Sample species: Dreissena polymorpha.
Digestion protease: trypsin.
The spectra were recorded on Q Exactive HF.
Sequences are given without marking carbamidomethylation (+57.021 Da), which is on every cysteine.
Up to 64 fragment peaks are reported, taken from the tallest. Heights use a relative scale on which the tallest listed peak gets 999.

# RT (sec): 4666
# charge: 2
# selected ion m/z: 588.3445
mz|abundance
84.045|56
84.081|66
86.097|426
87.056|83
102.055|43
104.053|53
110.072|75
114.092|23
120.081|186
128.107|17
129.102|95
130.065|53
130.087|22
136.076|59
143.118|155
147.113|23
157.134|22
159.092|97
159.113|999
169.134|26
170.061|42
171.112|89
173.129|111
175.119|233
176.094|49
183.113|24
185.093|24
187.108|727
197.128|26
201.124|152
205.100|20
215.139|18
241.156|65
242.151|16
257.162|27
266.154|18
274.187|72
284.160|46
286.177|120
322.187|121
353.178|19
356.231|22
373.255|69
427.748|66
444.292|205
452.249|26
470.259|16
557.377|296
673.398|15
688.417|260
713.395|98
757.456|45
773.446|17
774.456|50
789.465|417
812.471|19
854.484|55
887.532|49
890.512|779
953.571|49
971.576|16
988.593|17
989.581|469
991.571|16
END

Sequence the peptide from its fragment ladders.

The uncharged mass of the precursor at m/z 588.3445 (2+) is 1174.674 Da.

y series, C-terminal residue first, counted from water plus a proton (19.018):
y1 175.119: +156.101 = R
y2 274.187: +99.068 = V
y3 373.255: +99.068 = V
y4 444.292: +71.037 = A
y5 557.377: +113.085 = L/I
y6 688.417: +131.040 = M
y7 789.465: +101.048 = T
y8 890.512: +101.047 = T
y9 989.581: +99.069 = V
Step from the final y ion to the whole peptide (MH+): 186.10 = a mass that would fit S + V

b ladder as read from the N-terminus, with a proton (1.007) as the base:
b2 187.108: +186.101 = a mass that would fit S + V
b3 286.177: +99.069 = V

Reading, N- to C-terminus: <186.101>VTTMLAVVR (unresolved stretches are given as masses). Read L as L or I.

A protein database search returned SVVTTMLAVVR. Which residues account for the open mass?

SV accounts for the 186.101 gap (calc. 186.100).
Whole peptide: calculated 1174.674 Da, measured 1174.674.

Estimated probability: 0.99
Assignments: 175.119 y1 | 274.187 y2 | 373.255 y3 | 444.292 y4 | 557.377 y5 | 688.417 y6 | 789.465 y7 | 890.512 y8 | 989.581 y9 | 187.108 b2 | 286.177 b3 | 257.162 y2-NH3 | 356.231 y3-NH3 | 971.576 y9-H2O | 470.259 b5-H2O | 159.113 a2 | 143.118 int AV-CO | 171.112 int AV | 173.129 int VT-CO | 183.113 int VT-H2O | 201.124 int VT | 86.097 imm(L/I) | 104.053 imm(M)